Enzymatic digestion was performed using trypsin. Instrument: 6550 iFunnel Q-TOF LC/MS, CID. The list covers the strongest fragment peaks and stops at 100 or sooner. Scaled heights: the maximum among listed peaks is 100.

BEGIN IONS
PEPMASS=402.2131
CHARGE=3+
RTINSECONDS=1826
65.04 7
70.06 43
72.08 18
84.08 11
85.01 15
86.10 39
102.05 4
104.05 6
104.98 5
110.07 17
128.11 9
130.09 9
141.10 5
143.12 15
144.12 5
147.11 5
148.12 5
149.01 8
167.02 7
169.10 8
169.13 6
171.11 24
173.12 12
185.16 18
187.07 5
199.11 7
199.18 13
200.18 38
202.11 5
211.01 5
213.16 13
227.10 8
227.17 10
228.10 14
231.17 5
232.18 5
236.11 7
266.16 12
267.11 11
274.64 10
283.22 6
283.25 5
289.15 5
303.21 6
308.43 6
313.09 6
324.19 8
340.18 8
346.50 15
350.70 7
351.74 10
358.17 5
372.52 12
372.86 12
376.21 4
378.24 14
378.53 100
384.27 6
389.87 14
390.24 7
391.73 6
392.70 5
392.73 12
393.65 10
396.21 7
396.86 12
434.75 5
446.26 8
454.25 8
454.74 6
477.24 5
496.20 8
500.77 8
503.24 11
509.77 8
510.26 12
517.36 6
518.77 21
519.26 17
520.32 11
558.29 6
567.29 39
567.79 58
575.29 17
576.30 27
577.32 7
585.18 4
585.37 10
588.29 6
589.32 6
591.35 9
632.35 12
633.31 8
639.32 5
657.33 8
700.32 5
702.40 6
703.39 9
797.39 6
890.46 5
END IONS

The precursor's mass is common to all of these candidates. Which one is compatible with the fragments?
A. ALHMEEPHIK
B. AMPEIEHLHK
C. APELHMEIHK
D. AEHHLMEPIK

Answer: C, APELHMEIHK. Counting the matched b and y ions gives 2 for A, 2 for B, 6 for C and 3 for D.

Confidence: fairly high, 90%
Peak labels: 70.06 = imm. P, 86.10 = imm. L/I, 104.05 = imm. M, 110.07 = imm. H, 130.09 = y(1)-NH3+, 147.11 = y(1)+, 169.10 = b(2)+, 266.16 = y(2)-H2O+, 378.53 = y(9)+++, 396.21 = p-H2O+++, 454.25 = y(7)++, 509.77 = y(8)-H2O++, 518.77 = y(8)++, 558.29 = y(9)-H2O++, 567.29 = y(9)++, 639.32 = y(5)-H2O+, 657.33 = y(5)+, 890.46 = y(7)-NH3+